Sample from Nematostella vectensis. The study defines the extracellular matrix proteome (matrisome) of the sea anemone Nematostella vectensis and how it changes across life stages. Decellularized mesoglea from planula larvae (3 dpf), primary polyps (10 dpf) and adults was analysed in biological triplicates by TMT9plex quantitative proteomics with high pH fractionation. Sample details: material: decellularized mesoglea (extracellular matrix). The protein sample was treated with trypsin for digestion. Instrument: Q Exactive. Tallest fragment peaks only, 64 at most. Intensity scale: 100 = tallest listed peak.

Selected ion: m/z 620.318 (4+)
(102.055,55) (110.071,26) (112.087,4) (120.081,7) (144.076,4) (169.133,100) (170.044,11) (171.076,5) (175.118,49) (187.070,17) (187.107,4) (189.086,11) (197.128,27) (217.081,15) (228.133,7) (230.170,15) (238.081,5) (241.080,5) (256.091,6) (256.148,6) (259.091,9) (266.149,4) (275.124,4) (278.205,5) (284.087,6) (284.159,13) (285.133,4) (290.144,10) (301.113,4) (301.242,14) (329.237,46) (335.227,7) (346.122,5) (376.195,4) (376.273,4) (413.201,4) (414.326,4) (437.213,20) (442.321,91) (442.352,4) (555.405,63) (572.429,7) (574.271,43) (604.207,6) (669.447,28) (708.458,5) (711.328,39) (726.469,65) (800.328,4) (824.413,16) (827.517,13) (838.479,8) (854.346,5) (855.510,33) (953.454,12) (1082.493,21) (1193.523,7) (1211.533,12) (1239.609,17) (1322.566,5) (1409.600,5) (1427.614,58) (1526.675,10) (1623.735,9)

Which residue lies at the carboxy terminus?
Arginine, R.

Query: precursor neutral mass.
Multiplying (m/z − 1.00728) by 4 gives a neutral mass of 2477.243 Da.

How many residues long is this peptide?
19 residues.

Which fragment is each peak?
175.118 (y1), 290.144 (y2), 437.213 (y3), 574.271 (y4), 711.328 (y5), 824.413 (y6), 953.454 (y7), 1082.493 (y8), 1211.533 (y9), 1427.614 (y11), 1526.675 (y12), 1623.735 (y13), 329.237 (b1), 442.321 (b2), 555.405 (b3), 669.447 (b4), 726.469 (b5), 855.510 (b6), 1193.523 (y9-H2O), 1322.566 (y10-H2O), 1409.600 (y11-H2O), 708.458 (b5-H2O), 838.479 (b6-NH3), 301.242 (a1), 414.326 (a2), 827.517 (a6), 169.133 (internal PV-CO), 187.070 (internal GE), 187.107 (internal VS), 189.086 (internal SE-CO), 197.128 (internal PV), 217.081 (internal SE), 228.133 (internal LN), 241.080 (internal EE-H2O), 259.091 (internal EE), 266.149 (internal PVS-H2O), 275.124 (internal HH), 284.159 (internal PVS), 285.133 (internal HF), 301.113 (internal NGE), 346.122 (internal SEE), 413.201 (internal EPVS), 102.055 (imm. E), 110.071 (imm. H), 112.087 (imm. R-NH3), 120.081 (imm. F), 230.170 (cleaved tag)

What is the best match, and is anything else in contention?
(+229.16)-VLLNGEPVSEEEELHHFDR (99%)

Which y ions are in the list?
y1, y2, y3, y4, y5, y6, y7, y8, y9, y11, y12 and y13.

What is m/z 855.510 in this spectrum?
Identity of m/z 855.510: b6 - the first 6 residues (VLLNGE), charge 1+.